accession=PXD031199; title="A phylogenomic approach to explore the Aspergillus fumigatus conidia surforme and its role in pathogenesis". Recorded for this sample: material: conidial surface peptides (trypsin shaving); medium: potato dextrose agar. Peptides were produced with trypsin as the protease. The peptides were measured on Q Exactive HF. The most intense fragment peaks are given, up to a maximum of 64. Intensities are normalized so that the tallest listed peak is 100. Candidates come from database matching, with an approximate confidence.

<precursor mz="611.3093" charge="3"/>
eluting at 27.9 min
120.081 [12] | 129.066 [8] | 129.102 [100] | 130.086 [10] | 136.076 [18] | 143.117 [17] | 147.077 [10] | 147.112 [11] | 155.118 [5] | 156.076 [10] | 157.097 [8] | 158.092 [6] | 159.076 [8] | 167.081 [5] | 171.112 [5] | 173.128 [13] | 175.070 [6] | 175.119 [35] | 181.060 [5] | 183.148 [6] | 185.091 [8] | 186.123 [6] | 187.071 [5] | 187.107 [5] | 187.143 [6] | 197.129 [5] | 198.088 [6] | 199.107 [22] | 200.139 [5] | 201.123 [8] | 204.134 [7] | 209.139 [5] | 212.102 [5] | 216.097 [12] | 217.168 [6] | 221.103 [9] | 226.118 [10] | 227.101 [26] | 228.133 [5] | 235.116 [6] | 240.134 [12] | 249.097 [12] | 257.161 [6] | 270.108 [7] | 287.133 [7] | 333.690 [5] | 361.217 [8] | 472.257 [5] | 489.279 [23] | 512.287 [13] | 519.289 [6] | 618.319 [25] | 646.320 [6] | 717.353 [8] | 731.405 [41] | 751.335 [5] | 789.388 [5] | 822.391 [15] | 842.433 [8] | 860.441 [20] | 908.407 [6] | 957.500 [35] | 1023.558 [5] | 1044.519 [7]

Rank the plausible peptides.
SSQKSQAASPELEQSVR, 99%

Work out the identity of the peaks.
147.077 -> a2+ | 158.092 -> y1-NH3+ | 175.070 -> b2+ | 175.119 -> y1+ | 257.161 -> y2-NH3+ | 287.133 -> internal SQA | 361.217 -> y3+ | 472.257 -> y4-NH3+ | 489.279 -> y4+ | 618.319 -> y5+ | 646.320 -> b6+ | 717.353 -> b7+ | 731.405 -> y6+ | 842.433 -> y7-H2O+ | 860.441 -> y7+ | 957.500 -> y8+ | 1044.519 -> y9+

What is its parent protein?
Uncharacterized protein (IFM60648_03645, A0ABQ1A2X7, Aspergillus lentulus), residues 5 to 21.